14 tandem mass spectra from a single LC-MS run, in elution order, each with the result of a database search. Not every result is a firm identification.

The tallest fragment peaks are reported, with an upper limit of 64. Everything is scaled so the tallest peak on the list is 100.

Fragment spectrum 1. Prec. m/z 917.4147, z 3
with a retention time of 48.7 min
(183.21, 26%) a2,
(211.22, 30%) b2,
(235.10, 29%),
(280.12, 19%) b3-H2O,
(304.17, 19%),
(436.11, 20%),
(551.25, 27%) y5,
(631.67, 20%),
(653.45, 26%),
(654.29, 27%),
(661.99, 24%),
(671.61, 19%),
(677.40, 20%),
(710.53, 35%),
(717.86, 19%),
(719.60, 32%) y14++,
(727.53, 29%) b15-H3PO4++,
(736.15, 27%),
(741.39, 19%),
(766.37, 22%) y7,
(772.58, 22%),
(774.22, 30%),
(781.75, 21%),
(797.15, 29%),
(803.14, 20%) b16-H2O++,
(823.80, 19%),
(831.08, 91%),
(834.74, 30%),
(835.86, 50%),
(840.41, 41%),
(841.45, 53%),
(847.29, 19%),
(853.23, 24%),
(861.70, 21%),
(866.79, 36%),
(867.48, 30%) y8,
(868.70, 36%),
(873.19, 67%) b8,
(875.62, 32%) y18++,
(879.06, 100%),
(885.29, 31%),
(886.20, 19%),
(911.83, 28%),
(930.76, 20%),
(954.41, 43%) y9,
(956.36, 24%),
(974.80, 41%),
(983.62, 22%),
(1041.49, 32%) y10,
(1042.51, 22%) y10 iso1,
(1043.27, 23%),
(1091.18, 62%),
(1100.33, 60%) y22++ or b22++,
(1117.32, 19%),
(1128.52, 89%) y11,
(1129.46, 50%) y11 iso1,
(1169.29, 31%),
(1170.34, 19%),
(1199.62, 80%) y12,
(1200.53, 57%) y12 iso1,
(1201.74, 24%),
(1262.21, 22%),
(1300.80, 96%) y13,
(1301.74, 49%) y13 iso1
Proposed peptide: LPSSS[+79.9663]PHSQAPSGHTASSSTNTSSTTR
Probability correct: 40%
Competing matches: LPSSSPHS[+79.9663]QAPSGHTASSSTNTSSTTR 25%; LPS[+79.9663]SSPHSQAPSGHTASSSTNTSSTTR 10%; LPSS[+79.9663]SPHSQAPSGHTASSSTNTSSTTR 10%

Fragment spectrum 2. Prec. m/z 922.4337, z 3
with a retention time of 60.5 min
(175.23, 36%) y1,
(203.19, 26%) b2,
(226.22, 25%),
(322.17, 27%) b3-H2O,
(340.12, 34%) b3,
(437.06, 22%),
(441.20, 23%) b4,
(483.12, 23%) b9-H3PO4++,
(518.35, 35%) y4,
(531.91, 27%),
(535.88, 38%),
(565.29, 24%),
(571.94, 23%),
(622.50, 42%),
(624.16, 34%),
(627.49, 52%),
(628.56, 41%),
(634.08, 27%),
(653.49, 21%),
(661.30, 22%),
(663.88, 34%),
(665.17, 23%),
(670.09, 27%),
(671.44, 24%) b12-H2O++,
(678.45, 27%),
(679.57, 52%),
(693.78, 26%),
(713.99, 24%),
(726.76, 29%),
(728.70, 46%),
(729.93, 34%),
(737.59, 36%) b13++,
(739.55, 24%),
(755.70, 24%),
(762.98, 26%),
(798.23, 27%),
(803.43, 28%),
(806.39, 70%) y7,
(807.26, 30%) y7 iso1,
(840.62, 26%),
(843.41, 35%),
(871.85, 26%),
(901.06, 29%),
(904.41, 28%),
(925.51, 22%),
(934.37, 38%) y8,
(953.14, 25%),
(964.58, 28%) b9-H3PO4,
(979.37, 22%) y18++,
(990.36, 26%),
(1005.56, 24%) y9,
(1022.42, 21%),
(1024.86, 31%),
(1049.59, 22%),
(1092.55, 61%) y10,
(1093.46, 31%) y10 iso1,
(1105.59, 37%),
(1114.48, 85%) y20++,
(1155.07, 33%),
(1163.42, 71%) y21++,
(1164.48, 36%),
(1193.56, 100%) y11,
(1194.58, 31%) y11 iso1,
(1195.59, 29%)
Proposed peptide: TTHTPNRSS[+79.9663]PLSNVTSAQNSSSQQR
Probability correct: 70%
Competing matches: TTHTPNRS[+79.9663]SPLSNVTSAQNSSSQQR 20%

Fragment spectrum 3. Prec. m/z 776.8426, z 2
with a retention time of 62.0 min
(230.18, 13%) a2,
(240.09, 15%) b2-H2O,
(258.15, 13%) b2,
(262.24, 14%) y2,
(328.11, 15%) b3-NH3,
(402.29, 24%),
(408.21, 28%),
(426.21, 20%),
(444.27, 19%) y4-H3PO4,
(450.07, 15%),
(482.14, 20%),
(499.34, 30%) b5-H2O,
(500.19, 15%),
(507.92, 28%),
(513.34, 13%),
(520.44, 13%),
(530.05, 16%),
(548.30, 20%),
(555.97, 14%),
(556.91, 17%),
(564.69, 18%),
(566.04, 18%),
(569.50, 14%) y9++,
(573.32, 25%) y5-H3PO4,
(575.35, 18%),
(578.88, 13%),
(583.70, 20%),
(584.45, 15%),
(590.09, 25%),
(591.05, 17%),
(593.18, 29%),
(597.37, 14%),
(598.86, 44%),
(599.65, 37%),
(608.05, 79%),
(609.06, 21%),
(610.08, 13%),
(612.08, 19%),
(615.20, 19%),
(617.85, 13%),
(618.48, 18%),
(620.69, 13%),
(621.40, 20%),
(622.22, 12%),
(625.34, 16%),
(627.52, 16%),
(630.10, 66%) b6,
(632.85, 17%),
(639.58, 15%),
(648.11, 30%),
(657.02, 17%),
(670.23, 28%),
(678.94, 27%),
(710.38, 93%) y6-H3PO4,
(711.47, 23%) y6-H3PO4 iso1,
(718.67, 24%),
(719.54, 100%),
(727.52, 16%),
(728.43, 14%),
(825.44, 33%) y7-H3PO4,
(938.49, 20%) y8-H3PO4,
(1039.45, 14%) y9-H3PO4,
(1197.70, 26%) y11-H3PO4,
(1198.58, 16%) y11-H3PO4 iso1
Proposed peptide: QESATLDHES[+79.9663]ISR
Probability correct: 65%
Competing matches: QESATLDHESIS[+79.9663]R 30%

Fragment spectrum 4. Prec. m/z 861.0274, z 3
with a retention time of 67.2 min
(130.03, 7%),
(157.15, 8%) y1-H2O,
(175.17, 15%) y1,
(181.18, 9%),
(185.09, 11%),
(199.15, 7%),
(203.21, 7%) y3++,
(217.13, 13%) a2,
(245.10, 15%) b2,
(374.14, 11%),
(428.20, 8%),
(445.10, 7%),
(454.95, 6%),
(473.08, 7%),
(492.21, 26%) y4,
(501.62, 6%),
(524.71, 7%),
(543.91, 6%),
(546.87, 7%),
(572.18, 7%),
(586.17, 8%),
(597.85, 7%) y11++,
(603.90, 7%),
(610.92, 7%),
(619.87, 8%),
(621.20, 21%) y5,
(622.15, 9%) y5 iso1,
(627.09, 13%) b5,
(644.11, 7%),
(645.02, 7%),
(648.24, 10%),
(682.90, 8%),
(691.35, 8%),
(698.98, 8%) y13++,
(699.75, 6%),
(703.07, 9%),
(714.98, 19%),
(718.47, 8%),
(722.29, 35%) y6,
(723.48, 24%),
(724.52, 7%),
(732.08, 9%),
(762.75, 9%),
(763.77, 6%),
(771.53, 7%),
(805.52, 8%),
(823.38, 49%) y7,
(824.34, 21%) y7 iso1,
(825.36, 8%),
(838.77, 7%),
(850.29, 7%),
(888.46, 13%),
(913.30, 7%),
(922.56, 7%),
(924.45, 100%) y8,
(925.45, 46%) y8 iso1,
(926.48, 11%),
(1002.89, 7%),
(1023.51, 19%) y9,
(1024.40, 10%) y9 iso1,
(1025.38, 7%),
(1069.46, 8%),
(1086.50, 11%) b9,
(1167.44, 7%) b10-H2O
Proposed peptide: DENTS[+79.9663]DKDTVDSGNVTTTESTER
Probability correct: 50%
Competing matches: DENT[+79.9663]SDKDTVDSGNVTTTESTER 40%; DENTSDKDT[+79.9663]VDSGNVTTTESTER 5%

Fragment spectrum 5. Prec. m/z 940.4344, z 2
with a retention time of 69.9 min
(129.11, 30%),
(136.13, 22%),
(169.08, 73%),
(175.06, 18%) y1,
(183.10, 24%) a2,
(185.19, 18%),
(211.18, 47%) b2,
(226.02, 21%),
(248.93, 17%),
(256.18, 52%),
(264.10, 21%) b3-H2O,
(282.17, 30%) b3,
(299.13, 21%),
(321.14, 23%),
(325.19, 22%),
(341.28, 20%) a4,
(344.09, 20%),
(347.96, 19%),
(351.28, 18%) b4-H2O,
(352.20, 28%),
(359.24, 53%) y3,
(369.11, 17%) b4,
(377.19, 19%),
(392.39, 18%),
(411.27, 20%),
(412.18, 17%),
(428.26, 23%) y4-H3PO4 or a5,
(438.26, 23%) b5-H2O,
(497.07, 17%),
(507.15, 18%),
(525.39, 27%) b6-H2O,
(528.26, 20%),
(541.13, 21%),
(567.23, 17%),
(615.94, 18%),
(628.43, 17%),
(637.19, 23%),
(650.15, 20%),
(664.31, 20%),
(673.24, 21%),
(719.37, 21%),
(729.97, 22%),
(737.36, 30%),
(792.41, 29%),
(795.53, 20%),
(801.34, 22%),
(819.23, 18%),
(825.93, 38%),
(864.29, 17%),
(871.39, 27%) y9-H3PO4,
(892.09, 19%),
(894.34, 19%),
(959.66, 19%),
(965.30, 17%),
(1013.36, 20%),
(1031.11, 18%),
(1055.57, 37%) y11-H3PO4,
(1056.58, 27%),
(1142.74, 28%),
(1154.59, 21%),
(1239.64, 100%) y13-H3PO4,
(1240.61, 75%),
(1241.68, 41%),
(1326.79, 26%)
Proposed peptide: LPASSSPSPSPTSSAS[+79.9663]PSR
Probability correct: 75%
Competing matches: LPASSSPSPSPTSS[+79.9663]ASPSR 10%; LPASSSPSPSPTS[+79.9663]SASPSR 5%; LPASSSPSPS[+79.9663]PTSSASPSR 5%

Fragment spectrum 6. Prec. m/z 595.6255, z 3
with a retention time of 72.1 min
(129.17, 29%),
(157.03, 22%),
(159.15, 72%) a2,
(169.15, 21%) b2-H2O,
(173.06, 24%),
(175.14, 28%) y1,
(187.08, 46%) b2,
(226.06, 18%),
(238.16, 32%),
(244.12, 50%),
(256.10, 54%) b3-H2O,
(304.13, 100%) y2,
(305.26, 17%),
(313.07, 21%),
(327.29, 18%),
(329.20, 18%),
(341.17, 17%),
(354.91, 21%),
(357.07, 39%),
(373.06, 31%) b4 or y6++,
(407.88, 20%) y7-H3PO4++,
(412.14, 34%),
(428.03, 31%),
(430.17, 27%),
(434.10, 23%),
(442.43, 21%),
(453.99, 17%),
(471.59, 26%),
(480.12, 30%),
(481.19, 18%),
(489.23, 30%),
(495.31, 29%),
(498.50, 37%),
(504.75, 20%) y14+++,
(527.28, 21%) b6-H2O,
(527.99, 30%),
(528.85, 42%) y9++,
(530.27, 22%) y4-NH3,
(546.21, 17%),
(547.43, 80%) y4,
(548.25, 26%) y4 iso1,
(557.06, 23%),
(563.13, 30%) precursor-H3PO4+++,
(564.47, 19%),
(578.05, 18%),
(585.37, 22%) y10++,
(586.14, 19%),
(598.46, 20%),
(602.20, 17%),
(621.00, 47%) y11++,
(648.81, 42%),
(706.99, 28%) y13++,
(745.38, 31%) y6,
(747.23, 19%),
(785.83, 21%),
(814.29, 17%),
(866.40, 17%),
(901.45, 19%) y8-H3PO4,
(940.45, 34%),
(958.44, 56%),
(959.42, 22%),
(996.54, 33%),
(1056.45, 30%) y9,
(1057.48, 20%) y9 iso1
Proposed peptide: VSSVTAAIGSS[+79.9663]PTKDER
Probability correct: 95%
Molecular formula: C70H122N21O31P | Error: +10.8 ppm | Matched intensity: 43% | Residues the ladder does not order: V1-S2, T5-A6, G9-S11, P12-T13, K14-D15

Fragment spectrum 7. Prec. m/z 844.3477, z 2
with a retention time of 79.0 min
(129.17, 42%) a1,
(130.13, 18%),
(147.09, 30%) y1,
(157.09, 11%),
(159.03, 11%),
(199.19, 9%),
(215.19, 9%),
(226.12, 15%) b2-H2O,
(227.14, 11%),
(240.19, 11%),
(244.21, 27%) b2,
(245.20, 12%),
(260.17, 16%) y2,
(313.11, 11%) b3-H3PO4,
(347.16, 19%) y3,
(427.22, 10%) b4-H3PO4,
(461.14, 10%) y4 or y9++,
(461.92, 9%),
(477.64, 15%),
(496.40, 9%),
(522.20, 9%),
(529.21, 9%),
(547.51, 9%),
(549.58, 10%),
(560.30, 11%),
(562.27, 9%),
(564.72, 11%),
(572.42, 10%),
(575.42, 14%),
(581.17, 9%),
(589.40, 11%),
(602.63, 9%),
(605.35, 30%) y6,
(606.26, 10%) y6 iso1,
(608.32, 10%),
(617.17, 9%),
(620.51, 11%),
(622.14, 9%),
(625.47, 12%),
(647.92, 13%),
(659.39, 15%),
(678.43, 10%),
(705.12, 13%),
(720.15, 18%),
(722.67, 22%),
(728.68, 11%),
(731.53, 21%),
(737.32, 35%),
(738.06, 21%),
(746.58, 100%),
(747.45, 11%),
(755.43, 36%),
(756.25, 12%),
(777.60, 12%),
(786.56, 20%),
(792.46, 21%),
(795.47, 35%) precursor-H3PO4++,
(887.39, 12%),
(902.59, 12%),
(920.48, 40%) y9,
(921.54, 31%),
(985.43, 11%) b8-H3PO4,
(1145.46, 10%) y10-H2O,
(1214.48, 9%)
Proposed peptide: RSS[+79.9663]NY[+79.9663]SLDGSNSLK
Probability correct: 55%
Competing matches: RS[+79.9663]SNY[+79.9663]SLDGSNSLK 20%; RSS[+79.9663]NYS[+79.9663]LDGSNSLK 10%; RSSNY[+79.9663]S[+79.9663]LDGSNSLK 5%

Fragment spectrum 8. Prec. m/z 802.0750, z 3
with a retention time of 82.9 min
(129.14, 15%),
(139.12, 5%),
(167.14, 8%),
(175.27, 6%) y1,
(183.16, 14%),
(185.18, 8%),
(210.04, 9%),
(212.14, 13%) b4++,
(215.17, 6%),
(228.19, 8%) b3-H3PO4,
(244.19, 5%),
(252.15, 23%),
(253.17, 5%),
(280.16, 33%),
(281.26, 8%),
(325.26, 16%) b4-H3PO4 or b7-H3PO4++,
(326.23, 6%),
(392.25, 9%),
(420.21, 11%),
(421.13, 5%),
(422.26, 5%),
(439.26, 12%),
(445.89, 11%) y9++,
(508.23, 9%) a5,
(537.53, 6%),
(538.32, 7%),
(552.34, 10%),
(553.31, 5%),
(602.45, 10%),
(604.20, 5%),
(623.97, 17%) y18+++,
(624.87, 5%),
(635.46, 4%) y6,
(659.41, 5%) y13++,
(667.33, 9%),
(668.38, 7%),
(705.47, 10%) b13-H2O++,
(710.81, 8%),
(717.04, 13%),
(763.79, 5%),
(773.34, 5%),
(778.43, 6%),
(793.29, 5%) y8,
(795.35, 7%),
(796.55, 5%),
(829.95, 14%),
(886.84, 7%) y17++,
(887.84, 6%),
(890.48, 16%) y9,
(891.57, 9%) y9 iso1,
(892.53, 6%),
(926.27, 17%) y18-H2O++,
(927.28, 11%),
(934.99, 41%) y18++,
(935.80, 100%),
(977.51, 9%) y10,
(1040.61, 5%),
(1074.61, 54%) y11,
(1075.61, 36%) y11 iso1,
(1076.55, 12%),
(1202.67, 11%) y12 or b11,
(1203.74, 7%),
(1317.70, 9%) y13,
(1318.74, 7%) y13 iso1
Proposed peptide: GTS[+79.9663]PIPNLNIDKPSPSASSASKR
Probability correct: 80%
Competing matches: GT[+79.9663]SPIPNLNIDKPSPSASSASKR 20%

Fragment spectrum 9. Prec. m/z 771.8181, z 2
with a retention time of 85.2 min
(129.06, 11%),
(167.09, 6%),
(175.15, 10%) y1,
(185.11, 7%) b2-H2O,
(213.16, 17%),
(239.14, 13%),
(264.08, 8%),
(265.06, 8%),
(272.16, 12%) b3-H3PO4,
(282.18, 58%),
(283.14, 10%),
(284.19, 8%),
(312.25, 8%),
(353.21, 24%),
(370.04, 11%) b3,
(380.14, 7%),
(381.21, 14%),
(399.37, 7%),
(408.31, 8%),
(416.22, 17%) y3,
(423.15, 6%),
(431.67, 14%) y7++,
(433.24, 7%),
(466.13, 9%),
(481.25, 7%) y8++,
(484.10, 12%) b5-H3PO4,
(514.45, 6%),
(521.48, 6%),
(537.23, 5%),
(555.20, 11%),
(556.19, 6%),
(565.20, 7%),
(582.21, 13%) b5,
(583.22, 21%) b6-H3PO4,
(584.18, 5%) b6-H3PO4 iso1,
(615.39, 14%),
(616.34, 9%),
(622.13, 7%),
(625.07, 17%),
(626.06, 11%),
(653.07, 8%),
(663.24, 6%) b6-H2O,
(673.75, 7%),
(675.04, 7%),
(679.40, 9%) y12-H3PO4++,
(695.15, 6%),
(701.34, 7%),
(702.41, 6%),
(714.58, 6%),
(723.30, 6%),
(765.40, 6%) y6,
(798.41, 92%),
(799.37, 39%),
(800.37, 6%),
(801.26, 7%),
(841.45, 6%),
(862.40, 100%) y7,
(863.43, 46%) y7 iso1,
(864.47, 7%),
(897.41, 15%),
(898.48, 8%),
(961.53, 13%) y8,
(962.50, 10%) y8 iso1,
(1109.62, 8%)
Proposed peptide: SDS[+79.9663]PDVPSM[+15.9949]DQIR
Probability correct: 60%
Competing matches: S[+79.9663]DSPDVPSM[+15.9949]DQIR 40%

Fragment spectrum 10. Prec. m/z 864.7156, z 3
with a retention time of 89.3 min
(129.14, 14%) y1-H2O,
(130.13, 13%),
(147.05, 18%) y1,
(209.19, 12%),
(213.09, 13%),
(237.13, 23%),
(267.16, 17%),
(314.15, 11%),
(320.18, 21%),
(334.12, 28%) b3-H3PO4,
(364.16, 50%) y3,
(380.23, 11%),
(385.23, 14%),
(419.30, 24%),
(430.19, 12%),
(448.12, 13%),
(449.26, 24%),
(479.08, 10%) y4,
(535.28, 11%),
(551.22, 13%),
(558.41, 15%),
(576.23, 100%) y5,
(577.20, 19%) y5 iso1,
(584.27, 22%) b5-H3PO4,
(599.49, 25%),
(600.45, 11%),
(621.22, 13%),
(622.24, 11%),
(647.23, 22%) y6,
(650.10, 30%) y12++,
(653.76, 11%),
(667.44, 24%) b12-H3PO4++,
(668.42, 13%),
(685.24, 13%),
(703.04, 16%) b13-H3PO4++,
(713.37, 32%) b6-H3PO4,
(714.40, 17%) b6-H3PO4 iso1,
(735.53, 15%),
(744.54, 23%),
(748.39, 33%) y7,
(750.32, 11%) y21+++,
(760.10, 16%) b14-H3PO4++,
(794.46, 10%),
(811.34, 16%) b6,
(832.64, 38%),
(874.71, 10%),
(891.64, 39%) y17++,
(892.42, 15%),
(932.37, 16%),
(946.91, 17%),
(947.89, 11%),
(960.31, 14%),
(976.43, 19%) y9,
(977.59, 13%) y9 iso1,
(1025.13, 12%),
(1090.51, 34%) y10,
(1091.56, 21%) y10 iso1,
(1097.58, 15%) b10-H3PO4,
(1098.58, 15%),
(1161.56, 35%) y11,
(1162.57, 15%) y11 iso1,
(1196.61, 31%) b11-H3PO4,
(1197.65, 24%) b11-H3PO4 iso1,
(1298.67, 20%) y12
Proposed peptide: T[+79.9663]YSLHEPTDAVHANIDTAPDGC[+57.0215]K
Probability correct: 60%
Competing matches: TYS[+79.9663]LHEPTDAVHANIDTAPDGC[+57.0215]K 40%

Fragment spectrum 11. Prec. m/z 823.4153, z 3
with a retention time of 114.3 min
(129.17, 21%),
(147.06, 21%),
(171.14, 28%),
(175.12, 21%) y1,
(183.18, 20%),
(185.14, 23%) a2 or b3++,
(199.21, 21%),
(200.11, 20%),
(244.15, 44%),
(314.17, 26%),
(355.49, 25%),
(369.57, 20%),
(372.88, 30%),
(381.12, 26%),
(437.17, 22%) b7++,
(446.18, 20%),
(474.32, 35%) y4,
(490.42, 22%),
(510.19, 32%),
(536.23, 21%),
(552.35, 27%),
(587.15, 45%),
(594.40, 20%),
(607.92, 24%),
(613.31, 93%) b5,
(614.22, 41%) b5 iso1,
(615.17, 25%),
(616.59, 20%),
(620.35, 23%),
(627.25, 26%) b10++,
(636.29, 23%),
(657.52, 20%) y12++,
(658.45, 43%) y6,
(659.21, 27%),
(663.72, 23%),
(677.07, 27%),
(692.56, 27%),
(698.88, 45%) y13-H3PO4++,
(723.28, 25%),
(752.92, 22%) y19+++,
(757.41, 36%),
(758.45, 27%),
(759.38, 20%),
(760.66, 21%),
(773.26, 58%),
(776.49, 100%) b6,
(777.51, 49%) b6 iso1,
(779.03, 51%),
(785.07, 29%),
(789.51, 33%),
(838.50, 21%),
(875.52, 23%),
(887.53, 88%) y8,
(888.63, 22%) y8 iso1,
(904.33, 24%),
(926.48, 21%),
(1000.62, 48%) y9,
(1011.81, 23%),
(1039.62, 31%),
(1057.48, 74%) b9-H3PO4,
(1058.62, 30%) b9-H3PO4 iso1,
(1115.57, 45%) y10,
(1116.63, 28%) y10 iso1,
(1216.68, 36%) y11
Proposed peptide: IVREDYPTT[+79.9663]PTDINDALVISR
Probability correct: 75%
Competing matches: IVREDYPT[+79.9663]TPTDINDALVISR 20%

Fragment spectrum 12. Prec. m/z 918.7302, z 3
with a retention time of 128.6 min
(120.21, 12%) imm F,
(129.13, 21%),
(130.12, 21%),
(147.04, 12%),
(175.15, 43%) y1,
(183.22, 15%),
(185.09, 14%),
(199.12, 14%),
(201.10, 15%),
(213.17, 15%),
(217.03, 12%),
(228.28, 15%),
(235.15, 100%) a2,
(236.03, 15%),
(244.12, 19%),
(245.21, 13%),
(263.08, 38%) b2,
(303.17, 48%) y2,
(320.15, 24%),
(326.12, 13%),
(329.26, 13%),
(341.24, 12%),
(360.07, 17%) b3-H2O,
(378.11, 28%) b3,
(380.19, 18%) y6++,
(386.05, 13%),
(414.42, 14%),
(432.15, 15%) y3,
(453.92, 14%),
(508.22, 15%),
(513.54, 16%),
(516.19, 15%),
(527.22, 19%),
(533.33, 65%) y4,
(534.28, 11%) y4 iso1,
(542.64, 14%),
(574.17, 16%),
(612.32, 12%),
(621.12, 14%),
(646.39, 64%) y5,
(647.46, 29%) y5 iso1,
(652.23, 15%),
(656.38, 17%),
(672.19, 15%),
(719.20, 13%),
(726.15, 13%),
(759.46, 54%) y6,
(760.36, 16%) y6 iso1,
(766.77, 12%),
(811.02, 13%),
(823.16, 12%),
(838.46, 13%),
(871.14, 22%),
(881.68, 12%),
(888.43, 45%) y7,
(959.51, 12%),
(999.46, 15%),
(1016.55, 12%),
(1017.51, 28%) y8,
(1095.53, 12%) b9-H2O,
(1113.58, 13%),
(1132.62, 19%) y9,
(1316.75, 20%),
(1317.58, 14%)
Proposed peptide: DFDFDKPM[+15.9949]TLNDS[+79.9663]DEELLTEQR
Probability correct: 80%
Competing matches: DFDFDKPM[+15.9949]T[+79.9663]LNDSDEELLTEQR 20%

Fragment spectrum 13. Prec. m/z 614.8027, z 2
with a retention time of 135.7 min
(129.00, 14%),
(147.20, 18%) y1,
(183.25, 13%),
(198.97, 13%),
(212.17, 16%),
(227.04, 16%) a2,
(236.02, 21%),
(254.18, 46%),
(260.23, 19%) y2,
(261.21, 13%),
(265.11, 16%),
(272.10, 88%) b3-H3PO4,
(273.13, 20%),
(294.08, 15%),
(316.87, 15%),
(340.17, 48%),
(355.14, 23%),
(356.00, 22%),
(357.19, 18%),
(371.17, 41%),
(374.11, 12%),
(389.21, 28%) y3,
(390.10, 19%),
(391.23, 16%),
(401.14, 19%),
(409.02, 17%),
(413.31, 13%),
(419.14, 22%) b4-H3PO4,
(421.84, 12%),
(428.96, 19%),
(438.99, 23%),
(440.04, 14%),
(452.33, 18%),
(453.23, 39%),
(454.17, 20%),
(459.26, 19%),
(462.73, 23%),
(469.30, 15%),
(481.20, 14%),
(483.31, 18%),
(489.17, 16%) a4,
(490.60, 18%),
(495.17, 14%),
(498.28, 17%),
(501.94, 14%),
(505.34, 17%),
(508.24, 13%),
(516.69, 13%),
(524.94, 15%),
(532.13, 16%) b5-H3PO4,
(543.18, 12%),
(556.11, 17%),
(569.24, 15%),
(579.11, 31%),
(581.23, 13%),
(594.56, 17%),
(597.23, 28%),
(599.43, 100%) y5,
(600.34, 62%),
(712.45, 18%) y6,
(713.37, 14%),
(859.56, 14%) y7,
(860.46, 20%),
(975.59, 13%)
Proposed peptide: S[+79.9663]SDFLPIELK
Probability correct: 50%
Competing matches: SS[+79.9663]DFLPIELK 50%

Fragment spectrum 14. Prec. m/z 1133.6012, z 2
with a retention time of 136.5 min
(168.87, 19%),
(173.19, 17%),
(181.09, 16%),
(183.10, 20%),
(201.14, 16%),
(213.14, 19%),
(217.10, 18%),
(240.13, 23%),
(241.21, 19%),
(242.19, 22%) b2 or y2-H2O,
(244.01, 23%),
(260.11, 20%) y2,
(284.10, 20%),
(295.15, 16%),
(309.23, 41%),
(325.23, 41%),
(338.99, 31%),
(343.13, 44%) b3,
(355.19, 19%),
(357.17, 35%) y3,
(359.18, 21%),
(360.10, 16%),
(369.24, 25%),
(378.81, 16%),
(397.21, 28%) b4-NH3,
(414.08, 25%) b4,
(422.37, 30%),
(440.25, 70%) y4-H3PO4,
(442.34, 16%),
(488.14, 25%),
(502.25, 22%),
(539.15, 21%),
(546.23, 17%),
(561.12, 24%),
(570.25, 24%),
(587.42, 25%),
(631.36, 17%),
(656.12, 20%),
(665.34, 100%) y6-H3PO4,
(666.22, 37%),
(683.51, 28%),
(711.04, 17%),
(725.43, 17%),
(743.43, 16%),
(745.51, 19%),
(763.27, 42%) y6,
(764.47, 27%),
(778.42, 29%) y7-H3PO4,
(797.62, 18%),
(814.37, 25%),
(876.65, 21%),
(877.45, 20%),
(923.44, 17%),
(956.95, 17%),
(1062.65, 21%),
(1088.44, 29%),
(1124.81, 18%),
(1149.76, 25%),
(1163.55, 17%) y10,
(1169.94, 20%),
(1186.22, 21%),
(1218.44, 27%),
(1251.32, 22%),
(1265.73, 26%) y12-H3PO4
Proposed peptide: LQTAMSLGTVTTSVLPQT[+79.9663]PLK
Probability correct: 99%
Molecular formula: C96H169N24O34PS | Error: +8.3 ppm | Matched intensity: 29% | Residues the ladder does not order: L1-T3, M5-T11, T12-L15, P16-T18, L20-K21

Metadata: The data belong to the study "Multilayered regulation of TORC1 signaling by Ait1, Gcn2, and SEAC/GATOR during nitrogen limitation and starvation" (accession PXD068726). The sample was sourced from Saccharomyces cerevisiae. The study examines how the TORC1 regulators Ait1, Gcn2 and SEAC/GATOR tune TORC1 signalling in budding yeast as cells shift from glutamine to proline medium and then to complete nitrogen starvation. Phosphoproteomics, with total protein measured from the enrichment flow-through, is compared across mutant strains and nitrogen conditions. Digestion: trypsin. MS/MS acquired on Orbitrap Fusion Lumos. Fragment tolerance: 0.5 m/z.